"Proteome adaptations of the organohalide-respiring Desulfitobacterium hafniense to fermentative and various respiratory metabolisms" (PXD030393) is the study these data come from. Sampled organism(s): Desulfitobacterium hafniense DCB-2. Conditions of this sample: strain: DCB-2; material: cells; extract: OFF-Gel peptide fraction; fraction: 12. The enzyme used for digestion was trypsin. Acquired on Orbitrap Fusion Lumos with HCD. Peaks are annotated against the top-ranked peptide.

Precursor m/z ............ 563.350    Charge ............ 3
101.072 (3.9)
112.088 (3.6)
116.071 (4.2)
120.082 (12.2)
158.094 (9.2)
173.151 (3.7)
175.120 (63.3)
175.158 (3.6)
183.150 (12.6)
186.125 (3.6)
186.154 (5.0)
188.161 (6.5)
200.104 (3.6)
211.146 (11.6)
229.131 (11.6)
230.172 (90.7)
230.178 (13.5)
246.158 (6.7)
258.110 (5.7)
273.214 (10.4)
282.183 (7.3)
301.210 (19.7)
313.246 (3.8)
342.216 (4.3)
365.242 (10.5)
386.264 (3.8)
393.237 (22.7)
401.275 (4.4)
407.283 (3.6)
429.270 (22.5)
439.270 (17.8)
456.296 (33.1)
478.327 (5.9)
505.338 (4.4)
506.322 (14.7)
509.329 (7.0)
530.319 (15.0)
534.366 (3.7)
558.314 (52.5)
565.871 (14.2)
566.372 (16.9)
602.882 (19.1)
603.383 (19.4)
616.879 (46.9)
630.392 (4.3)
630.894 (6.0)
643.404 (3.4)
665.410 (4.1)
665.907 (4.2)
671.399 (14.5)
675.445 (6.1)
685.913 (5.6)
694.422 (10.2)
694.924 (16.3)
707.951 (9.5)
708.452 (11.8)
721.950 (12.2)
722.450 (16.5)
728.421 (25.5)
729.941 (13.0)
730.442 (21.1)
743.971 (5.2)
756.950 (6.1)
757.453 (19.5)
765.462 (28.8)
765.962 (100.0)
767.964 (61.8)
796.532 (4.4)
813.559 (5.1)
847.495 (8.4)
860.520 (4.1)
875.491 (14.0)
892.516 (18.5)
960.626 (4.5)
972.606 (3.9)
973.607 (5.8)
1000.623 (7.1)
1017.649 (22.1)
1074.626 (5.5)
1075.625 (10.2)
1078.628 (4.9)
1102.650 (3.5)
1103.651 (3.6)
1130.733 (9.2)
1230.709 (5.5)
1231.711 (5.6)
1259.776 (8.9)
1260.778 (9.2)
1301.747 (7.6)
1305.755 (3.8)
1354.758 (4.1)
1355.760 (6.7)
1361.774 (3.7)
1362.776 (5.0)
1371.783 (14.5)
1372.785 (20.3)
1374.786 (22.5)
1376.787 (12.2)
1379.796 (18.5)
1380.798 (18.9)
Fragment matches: 101.072 imm. Q; 112.088 imm. R-NH3; 120.082 imm. F; 158.094 y1-NH3; 175.120 y1; 229.131 y2-NH3; 230.172 tag ion; 246.158 y2; 273.214 a1; 282.183 internal PLA; 301.210 b1; 342.216 y3-NH3; 401.275 a2; 407.283 y5 2+; 429.270 b2; 439.270 y4-NH3; 456.296 y4; 509.329 y7 2+; 530.319 a3; 558.314 b3; 565.871 y8 2+; 566.372 y8 2+ iso1; 616.879 b7 2+; 630.392 y9 2+; 630.894 y9 2+ iso1; 643.404 a4; 665.410 b8 2+; 665.907 b8 2+ iso1; 671.399 b4; 675.445 internal LGFK[TMT6plex]; 685.913 y10-NH3 2+; 694.422 y10 2+; 694.924 y10 2+ iso1; 721.950 b9 2+; 722.450 b9 2+ iso1; 728.421 b5; 796.532 y5-NH3; 813.559 y5; 847.495 a6; 875.491 b6; 960.626 y6; 1000.623 y7-NH3; 1017.649 y7; 1130.733 y8; 1259.776 y9; 1260.778 y9 iso1
Candidate peptides: {"[TMT6plex]-AQELGFK[TMT6plex]PLAR": "near certain, 99%"}
Calculated monoisotopic mass: 1687.0187 Da
Share of listed intensity explained: 51%
Bond coverage: 10 of 10
From protein: Acetyl-CoA acetyltransferase (Dhaf_3545, B8FQA2)
Location: 264-274
Species: Desulfitobacterium hafniense
Observed mass: 1687.028 Da